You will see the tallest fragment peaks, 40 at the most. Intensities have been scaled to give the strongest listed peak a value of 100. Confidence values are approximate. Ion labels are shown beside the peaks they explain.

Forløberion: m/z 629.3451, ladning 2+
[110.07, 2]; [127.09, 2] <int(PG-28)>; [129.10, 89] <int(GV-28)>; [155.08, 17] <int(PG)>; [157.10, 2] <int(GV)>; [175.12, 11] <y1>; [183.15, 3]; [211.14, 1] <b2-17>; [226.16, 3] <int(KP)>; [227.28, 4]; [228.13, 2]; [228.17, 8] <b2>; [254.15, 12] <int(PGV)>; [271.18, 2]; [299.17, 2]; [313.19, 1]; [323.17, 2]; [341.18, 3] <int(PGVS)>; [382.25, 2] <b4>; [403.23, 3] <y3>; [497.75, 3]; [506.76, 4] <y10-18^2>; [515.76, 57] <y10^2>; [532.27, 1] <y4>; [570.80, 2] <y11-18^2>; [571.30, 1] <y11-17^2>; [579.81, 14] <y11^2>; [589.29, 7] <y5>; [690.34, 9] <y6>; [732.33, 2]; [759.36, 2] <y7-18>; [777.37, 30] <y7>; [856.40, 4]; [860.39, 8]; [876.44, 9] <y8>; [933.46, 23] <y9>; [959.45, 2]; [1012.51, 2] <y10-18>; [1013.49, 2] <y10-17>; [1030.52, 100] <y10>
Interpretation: VKPGVSTGELDR
Estimated probability: 0.99
Modified residues: none; Formula: C53H92N16O19; Precursor error: +2.5 ppm; Share of listed intensity explained: 92%; Order not fixed by the main ion series: L10-D11

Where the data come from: Enzyme: trypsin. Fragmentation = HCD.